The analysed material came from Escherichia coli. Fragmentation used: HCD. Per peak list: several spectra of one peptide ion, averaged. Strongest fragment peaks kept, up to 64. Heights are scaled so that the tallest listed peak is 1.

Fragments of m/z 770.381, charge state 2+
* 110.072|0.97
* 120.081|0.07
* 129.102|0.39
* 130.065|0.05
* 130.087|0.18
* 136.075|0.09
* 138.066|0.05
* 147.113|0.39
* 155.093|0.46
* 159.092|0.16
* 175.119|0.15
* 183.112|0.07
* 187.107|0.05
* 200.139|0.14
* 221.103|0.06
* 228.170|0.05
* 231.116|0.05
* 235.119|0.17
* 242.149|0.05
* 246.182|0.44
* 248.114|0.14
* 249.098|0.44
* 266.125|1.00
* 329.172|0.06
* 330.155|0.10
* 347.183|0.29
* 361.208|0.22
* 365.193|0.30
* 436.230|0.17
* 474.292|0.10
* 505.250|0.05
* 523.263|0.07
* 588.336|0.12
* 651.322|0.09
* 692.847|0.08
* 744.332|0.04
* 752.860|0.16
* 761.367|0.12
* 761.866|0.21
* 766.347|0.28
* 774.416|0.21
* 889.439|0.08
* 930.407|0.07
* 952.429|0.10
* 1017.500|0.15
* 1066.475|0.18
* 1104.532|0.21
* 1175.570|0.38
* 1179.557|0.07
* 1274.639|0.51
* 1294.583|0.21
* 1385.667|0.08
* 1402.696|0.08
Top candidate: HQVASGADWNIDVK - 99%
Modifications: none
Molecular formula: C67H102N20O22
Intensity explained: 81%
Residues the ladder does not order: G6-A7
Fragment annotation:
147.113 y1
246.182 y2
361.208 y3
474.292 y4
588.336 y5
774.416 y6
889.439 y7
1017.500 y9
1104.532 y10
1175.570 y11
1274.639 y12
1402.696 y13
266.125 b2
365.193 b3
436.230 b4
523.263 b5
651.322 b7
766.347 b8
952.429 b9
1066.475 b10
1179.557 b11
1294.583 b12
129.102 y1-H2O
130.087 y1-NH3
228.170 y2-H2O
1385.667 y13-NH3
692.847 y13-H2O++
248.114 b2-H2O
249.098 b2-NH3
347.183 b3-H2O
505.250 b5-H2O
761.866 parent-NH3++
110.072 Imm-H
159.092 Imm-W